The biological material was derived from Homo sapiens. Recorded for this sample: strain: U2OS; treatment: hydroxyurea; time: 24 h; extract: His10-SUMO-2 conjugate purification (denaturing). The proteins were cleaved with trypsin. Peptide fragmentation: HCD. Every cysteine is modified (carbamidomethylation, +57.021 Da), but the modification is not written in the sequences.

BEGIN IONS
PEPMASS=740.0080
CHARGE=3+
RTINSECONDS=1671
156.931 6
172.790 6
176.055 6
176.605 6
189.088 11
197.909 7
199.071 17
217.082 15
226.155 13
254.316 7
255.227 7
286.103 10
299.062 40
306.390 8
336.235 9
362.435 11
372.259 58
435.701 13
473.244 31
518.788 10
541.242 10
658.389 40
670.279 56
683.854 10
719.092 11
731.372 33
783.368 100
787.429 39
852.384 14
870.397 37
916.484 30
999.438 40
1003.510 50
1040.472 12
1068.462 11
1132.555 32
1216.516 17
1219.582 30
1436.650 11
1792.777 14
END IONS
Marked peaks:
372.259  y3
658.389  y6
787.429  y7
916.484  y8
1003.510  y9
1132.555  y10
1219.582  y11
541.242  b5
670.279  b6
783.368  b7
870.397  b8
435.701  b8++
999.438  b9
852.384  b8-H2O
1068.462  b10-H2O
189.088  internal SE-CO
199.071  internal SE-H2O
217.082  internal SE
226.155  internal PK
Best hit: (pyro)-QGRSEEISESESEETNAPKK
ID confidence: secure, 99%
Could also be: none close
Chemical formula: C89H144N26O40; Theoretical neutral mass: 2217.0033 Da; Precursor error: -0.5 ppm; Matched intensity: 69%; Backbone bonds with an ion: 11 of 19; Protein match: Atrophin-1 (ATN1, P54259); Position in protein: 70-89; Organism: Homo sapiens; Observed mass: 2217.002 Da